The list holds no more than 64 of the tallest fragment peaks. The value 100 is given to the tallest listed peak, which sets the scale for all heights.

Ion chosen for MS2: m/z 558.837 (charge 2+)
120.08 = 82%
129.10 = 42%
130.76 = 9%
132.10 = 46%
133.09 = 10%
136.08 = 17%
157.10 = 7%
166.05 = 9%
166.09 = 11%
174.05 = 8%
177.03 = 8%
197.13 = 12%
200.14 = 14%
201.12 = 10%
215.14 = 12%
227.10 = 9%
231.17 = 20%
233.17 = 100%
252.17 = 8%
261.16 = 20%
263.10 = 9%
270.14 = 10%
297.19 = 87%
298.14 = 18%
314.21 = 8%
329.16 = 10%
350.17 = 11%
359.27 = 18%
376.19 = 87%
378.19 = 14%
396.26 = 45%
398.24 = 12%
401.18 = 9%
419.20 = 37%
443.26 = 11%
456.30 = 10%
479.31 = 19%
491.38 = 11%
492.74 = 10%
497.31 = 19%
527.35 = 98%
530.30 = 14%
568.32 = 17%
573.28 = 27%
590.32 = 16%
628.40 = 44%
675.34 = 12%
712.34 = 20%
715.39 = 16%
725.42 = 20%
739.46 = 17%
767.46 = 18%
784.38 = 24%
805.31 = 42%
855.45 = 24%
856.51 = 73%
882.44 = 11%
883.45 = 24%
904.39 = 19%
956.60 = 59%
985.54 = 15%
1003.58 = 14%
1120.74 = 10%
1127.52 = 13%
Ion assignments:
132.10,y(1) +L
231.17,y(2) +V
359.27,y(3) +K
527.35,y(5) +PA
628.40,y(6) +T
856.51,y(8) +DL
1003.58,y(9) +F
261.16,b(2) +LF
376.19,b(3) +D
590.32,b(5) +LT
233.17,a(2)
270.14,internal TPA
297.19,internal PAK
396.26,internal PAKV
398.24,internal TPAK
Putative peptide: LFDLTPAKVL - 0.99
Modifications: none; Chemical formula: C54H89N11O14; Share of listed intensity explained: 44%; Protein match: KICSTOR complex protein ITFG2 (ITFG2, Q969R8); Position in protein: 92-101; Species: Homo sapiens; Measured neutral mass: 1115.659 Da; Residues the ladder does not order: P6-A7

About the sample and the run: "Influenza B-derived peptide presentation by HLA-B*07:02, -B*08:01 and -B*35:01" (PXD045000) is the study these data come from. Biological source: Homo sapiens. The sample: strain: C1R.B*07:02; material: B-lymphoblastoid cells; genotype: transfected with HLA-B*07:02; treatment: uninfected; extract: HLA class I peptides immunopurified with W6/32 antibody; fraction: pool 2. Keep in mind that nobody digested this sample with a protease before measuring it. Run on Q Exactive.